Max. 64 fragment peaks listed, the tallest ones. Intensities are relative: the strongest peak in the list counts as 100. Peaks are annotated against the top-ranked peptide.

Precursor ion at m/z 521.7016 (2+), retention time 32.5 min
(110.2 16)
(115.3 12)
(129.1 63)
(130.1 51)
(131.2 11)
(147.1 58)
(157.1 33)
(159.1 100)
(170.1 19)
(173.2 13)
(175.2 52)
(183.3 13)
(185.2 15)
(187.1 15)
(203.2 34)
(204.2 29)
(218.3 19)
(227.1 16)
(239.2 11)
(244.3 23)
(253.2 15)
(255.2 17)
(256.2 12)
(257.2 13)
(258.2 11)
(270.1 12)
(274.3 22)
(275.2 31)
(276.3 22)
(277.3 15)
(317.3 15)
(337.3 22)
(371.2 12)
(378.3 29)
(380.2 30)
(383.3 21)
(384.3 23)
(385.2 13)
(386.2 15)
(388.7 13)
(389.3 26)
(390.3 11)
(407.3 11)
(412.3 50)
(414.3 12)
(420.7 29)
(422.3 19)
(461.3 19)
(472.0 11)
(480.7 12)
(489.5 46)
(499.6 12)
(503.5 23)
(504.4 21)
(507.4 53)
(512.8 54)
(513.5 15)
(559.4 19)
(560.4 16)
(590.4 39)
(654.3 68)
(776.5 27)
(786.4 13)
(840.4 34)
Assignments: 147.1 -> y1 | 218.3 -> y2 | 378.3 -> y3 | 507.4 -> y4 | 654.3 -> y5 | 840.4 -> y6 | 203.2 -> b2 | 389.3 -> b3 | 129.1 -> y1-H2O | 185.2 -> b2-H2O | 371.2 -> b3-H2O | 175.2 -> a2 | 512.8 -> parent-H2O++ | 159.1 -> imm(W)
Best hit: SDWM[Oxidation]EC[Carbamidomethyl]AK
Reliability: confident, 99%
Molecular formula: C42H63N11O16S2
Monoisotopic mass: 1041.3896 Da
Error: -0.9 ppm
Intensity explained: 38%
Bond coverage: 6 of 7
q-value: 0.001
Neutral mass: 1041.389 Da
Residues whose order the peaks leave open: S1-D2

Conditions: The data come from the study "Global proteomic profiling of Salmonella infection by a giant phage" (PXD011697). Sample details: organism: Salmonella enterica serovar Typhimurium; material: cells; medium: M9CA medium with glucose. Digestion was done with trypsin. The data come from Orbitrap Fusion Lumos. Expect fragment mass errors of up to 0.5 m/z.